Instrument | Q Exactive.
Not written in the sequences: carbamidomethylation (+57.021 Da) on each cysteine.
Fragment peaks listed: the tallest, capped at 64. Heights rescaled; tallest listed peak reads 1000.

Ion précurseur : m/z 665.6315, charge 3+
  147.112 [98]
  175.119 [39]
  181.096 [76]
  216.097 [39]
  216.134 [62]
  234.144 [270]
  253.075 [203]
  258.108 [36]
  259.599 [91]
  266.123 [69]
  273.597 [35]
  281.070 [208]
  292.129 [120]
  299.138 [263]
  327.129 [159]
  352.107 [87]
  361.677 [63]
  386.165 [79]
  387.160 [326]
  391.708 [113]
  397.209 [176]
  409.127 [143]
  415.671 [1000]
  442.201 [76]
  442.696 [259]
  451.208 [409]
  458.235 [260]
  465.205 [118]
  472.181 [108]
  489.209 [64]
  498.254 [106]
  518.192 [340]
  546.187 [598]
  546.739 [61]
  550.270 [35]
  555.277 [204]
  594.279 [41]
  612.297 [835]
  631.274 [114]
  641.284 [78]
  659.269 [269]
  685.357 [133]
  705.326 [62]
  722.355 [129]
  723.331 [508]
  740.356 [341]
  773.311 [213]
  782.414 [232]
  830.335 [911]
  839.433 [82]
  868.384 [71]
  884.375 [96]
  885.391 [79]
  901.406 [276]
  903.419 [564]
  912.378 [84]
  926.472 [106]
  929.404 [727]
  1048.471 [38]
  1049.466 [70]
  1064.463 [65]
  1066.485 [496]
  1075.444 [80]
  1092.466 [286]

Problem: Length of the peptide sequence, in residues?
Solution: It contains 18 residues.

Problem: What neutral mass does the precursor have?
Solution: 1993.873 Da. Working: subtract the proton mass 1.00728 from the m/z, then multiply by 3.

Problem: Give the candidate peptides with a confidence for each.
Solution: (-17.03)-CHAGHLNGVYYQGGTYSK, secure

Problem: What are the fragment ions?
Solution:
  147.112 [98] [y1]
  175.119 [39] [?]
  181.096 [76] [?]
  216.097 [39] [internal GGT]
  216.134 [62] [y2-H2O]
  234.144 [270] [y2]
  253.075 [203] [a2]
  258.108 [36] [?]
  259.599 [91] [?]
  266.123 [69] [internal HAG]
  273.597 [35] [b5++]
  281.070 [208] [b2]
  292.129 [120] [internal YQ]
  299.138 [263] [internal YY-CO]
  327.129 [159] [internal YY]
  352.107 [87] [b3]
  361.677 [63] [y7-H2O++]
  386.165 [79] [?]
  387.160 [326] [b7++]
  391.708 [113] [?]
  397.209 [176] [y3]
  409.127 [143] [b4]
  415.671 [1000] [b8++]
  442.201 [76] [?]
  442.696 [259] [?]
  451.208 [409] [?]
  458.235 [260] [?]
  465.205 [118] [b9++]
  472.181 [108] [?]
  489.209 [64] [?]
  498.254 [106] [y4]
  518.192 [340] [a5]
  546.187 [598] [b5]
  546.739 [61] [b10++]
  550.270 [35] [?]
  555.277 [204] [y5]
  594.279 [41] [?]
  612.297 [835] [y6]
  631.274 [114] [a6]
  641.284 [78] [?]
  659.269 [269] [b6]
  685.357 [133] [?]
  705.326 [62] [?]
  722.355 [129] [?]
  723.331 [508] [y7-NH3]
  740.356 [341] [y7]
  773.311 [213] [b7]
  782.414 [232] [?]
  830.335 [911] [b8]
  839.433 [82] [?]
  868.384 [71] [?]
  884.375 [96] [?]
  885.391 [79] [?]
  901.406 [276] [a9]
  903.419 [564] [y8]
  912.378 [84] [b9-NH3]
  926.472 [106] [?]
  929.404 [727] [b9]
  1048.471 [38] [y9-H2O]
  1049.466 [70] [?]
  1064.463 [65] [a10]
  1066.485 [496] [y9]
  1075.444 [80] [b10-NH3]
  1092.466 [286] [b10]

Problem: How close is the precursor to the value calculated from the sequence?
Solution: From the calculated m/z, 665.6320, an error of -0.7 ppm follows.

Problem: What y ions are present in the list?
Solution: y1, y2, y3, y4, y5, y6, y7, y8 and y9.

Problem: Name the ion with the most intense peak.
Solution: The peak at m/z 415.671 is b8++: the first 8 residues (CHAGHLNG), charge 2+.